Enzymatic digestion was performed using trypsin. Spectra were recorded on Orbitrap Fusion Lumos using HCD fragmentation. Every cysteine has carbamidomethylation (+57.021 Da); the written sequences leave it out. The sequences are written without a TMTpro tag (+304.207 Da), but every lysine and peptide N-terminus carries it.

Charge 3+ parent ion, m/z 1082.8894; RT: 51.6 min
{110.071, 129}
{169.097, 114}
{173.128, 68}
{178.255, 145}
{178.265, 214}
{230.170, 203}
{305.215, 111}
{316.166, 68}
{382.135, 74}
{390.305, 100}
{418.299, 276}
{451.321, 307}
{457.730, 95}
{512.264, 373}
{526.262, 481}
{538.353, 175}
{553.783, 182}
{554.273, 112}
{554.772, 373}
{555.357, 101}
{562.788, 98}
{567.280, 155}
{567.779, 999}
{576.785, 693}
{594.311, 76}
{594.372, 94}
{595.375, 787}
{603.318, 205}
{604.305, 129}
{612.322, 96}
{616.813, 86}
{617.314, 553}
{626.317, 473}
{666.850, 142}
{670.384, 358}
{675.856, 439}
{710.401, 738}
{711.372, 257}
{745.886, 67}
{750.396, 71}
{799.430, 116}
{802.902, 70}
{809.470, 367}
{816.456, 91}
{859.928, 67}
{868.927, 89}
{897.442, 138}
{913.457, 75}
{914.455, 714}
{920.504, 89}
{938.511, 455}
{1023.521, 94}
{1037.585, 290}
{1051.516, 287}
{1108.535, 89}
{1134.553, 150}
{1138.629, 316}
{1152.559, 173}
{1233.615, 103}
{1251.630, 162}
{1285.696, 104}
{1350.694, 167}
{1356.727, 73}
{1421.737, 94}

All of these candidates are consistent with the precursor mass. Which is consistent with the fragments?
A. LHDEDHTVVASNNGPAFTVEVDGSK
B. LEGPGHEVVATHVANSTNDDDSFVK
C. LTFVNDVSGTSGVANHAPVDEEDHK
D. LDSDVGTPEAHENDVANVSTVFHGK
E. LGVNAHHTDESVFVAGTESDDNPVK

A fits best.

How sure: very strong, 99%
Explained peaks:
451.321	y1 +K
538.353	y2 +S
595.375	y3 +G
710.401	y4 +D
809.470	y5 +V
938.511	y6 +E
1037.585	y7 +V
1138.629	y8 +T
1285.696	y9 +F
1356.727	y10 +A
418.299	b1 +L
555.357	b2 +H
670.384	b3 +D
799.430	b4 +E
914.455	b5 +D
457.730	b5++
1051.516	b6 +H
526.262	b6++
1152.559	b7 +T
576.785	b7++
1251.630	b8 +V
626.317	b8++
1350.694	b9 +V
675.856	b9++
1421.737	b10 +A
711.372	b10++
868.927	b13++ +SNN
897.442	b14++ +G
920.504	y6-H2O
1134.553	b7-H2O
567.779	b7-H2O++
1233.615	b8-H2O
617.314	b8-H2O++
666.850	b9-H2O++
745.886	b11-H2O++
802.902	b12-H2O++
859.928	b13-H2O++
390.305	a1
1023.521	a6
169.097	int(PA)
316.166	int(PAF)
382.135	int(HDE)
110.071	immonium H
305.215	cleaved tag